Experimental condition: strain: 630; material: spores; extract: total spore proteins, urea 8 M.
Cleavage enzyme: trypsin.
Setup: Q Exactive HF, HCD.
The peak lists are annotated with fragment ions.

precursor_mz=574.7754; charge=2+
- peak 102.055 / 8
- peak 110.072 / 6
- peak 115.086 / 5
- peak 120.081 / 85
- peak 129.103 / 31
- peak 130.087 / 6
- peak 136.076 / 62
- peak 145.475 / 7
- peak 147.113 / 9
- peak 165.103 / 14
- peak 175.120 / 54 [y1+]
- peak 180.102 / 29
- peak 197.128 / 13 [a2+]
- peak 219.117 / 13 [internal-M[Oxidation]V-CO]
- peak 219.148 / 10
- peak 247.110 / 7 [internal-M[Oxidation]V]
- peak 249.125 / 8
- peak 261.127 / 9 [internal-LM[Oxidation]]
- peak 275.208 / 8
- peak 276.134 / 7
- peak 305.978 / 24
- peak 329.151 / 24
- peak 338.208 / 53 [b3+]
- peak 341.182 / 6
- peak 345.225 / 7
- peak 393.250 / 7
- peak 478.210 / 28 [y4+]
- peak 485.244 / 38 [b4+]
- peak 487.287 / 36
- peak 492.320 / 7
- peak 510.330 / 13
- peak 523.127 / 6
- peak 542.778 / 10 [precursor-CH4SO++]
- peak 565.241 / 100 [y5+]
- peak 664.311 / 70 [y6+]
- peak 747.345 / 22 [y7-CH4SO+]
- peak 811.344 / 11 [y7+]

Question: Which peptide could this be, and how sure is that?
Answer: [Gln->pyro-Glu]-QLLM[Oxidation]VSGMDR, secure

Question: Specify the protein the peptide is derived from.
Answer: Aspartate--tRNA ligase (aspS, Q183H4), residues 207 to 216.

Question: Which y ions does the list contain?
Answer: y1, y4, y5, y6 and y7.

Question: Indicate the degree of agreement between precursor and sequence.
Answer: The m/z calculates to 574.7756, so the error is -0.3 ppm.